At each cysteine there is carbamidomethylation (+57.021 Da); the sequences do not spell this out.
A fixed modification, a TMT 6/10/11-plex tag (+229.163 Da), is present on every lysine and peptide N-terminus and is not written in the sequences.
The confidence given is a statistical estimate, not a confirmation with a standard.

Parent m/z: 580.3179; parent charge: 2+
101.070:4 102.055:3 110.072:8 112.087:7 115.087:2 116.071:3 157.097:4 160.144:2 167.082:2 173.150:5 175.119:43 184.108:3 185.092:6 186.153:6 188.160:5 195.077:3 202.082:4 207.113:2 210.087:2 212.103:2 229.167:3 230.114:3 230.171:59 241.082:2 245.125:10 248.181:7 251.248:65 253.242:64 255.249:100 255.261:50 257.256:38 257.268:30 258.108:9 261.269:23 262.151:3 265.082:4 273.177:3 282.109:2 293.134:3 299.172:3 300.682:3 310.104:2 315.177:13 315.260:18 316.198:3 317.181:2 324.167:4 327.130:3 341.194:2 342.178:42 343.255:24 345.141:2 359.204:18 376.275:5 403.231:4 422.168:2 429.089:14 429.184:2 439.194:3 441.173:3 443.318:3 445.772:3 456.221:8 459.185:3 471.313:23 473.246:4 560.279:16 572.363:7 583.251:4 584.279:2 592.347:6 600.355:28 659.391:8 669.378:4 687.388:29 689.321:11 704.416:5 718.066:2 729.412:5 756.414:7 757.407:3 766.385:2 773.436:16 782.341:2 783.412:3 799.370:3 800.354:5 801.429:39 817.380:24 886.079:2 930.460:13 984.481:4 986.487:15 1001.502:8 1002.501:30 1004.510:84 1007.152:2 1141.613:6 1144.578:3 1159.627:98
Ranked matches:
1. LQESNPSR (prob. 99%)
Calculated mass: 1158.6196 Da; Error: +1.4 ppm; Share of listed intensity explained: 43%; Bond coverage: 7 of 7; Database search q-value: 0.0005; Species: Cyprinodon variegatus; Order taken from the database: none
Marked peaks: imm(Q) at 101.07, imm(E) at 102.06, imm(R-NH3) at 112.09, y(1)+ at 175.12, cleaved tag at 230.17, y(2)-NH3+ at 245.13, y(2)+ at 262.15, a(1)+ at 315.26, int. QES-H2O at 327.13, y(3)-H2O+ at 341.19, y(3)-NH3+ at 342.18, b(1)+ at 343.26, int. QES at 345.14, y(3)+ at 359.20, a(2)+ at 443.32, y(4)-NH3+ at 456.22, int. QESN at 459.19, b(2)+ at 471.31, y(4)+ at 473.25, y(5)+ at 560.28, a(3)+ at 572.36, b(3)+ at 600.36, a(4)+ at 659.39, b(4)-H2O+ at 669.38, b(4)+ at 687.39, y(6)+ at 689.32, a(5)+ at 773.44, y(7)-H2O+ at 799.37, y(7)-NH3+ at 800.35, b(5)+ at 801.43, y(7)+ at 817.38, parent+ at 1159.63

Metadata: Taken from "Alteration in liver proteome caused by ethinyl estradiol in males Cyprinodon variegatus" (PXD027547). Species of origin: Cyprinodon variegatus. The digestion used trypsin. Measurements were performed with LTQ Orbitrap Elite as the instrument.